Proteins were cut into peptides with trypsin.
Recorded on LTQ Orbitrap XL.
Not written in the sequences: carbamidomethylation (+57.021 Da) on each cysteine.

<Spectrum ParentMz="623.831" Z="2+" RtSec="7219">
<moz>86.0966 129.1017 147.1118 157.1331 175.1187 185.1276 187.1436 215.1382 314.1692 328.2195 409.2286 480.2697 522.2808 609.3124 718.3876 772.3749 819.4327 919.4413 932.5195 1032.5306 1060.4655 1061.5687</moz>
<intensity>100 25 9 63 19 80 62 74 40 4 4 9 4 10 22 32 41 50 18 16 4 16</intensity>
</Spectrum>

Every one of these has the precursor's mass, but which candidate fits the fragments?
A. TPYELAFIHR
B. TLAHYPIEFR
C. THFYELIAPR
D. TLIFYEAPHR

D: TLIFYEAPHR. Count of matched b and y ions: 1 for A, 3 for B, 1 for C and 9 for D.

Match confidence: very strong, 99%
Fragment ions: 86.10 is imm L/I | 175.12 is y1 | 187.14 is a2 | 215.14 is b2 | 328.22 is b3 | 409.23 is y3 | 480.27 is y4 | 609.31 is y5 | 772.37 is y6 | 919.44 is y7 | 1032.53 is y8